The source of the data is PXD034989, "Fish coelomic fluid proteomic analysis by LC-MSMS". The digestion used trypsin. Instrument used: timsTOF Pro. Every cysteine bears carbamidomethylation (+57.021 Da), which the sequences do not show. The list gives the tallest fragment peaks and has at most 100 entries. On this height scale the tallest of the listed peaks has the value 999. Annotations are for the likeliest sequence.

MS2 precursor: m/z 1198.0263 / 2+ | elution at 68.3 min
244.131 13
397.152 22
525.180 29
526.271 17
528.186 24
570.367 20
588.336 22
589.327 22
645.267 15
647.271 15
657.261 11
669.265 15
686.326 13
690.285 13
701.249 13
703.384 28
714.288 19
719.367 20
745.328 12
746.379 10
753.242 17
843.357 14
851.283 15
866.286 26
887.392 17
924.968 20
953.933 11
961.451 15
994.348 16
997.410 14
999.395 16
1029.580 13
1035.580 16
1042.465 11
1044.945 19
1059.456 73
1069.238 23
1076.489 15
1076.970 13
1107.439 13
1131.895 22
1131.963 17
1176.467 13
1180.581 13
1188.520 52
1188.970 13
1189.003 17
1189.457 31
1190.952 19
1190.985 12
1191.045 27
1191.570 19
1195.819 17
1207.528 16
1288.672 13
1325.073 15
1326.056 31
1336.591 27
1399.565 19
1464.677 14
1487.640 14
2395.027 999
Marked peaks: 588.34 (y4), 1076.49 (y8), 1207.53 (y9), 1336.59 (y10), 244.13 (b3), 745.33 (b8), 1059.46 (b12), 1188.52 (b13), 1189.00 (p-H2O²⁺), 2395.03 (p)
Peptide: TAAVDESADAGAEMTEEEWNLR
Match confidence: 90%
PTMs: none | Precursor error: +4.1 ppm | Bond coverage: 6 of 21 | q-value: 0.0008 | Protein: Follistatin-related protein 1 (LOC116047025, A0A8D0A5P6) | Protein positions: 259-280 | Precursor neutral mass: 2394.038 Da | Residues the ladder does not order: T1-A3, V4-A8, D9-A12, T15-E18, W19-R22